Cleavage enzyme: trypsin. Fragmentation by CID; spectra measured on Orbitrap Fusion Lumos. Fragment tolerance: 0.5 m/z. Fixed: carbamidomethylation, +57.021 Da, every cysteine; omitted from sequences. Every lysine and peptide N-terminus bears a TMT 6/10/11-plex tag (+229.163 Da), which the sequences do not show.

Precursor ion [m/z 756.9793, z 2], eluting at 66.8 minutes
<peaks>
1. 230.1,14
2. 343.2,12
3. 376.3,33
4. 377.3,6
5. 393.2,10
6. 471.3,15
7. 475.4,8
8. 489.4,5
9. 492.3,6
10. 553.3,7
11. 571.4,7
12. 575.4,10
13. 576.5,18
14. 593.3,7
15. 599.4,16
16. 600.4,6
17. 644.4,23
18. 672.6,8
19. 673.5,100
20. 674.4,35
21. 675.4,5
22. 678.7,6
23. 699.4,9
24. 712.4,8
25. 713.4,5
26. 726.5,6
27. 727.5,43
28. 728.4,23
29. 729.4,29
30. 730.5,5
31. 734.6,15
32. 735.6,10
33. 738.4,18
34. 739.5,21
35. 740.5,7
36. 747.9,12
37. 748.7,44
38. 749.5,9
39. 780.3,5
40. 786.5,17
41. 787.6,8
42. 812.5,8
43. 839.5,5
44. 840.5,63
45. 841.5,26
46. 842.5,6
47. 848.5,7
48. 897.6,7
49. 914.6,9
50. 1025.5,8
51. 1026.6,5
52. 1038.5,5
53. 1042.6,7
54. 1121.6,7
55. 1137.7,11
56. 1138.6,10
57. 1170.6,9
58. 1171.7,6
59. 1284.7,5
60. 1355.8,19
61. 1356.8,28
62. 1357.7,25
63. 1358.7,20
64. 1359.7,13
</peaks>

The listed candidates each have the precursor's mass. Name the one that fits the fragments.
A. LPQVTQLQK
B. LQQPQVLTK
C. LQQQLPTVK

Answer C: LQQQLPTVK. Looking at matched b and y ions, we get 4 for A, 8 for B and 15 for C.

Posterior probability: 99%
Assigned peaks:
m/z 343.2: b1
m/z 376.3: y1
m/z 377.3: y1 isotope
m/z 471.3: b2
m/z 475.4: y2
m/z 571.4: a3
m/z 576.5: y3
m/z 599.4: b3
m/z 600.4: b3 isotope
m/z 673.5: y4
m/z 674.4: y4 isotope
m/z 699.4: a4
m/z 727.5: b4
m/z 728.4: b4 isotope
m/z 747.9: precursor-H2O 2+
m/z 786.5: y5
m/z 787.6: y5 isotope
m/z 812.5: a5
m/z 840.5: b5
m/z 841.5: b5 isotope
m/z 897.6: y6-NH3
m/z 914.6: y6
m/z 1038.5: b7
m/z 1042.6: y7
m/z 1137.7: b8
m/z 1138.6: b8 isotope
m/z 1170.6: y8
m/z 1171.7: y8 isotope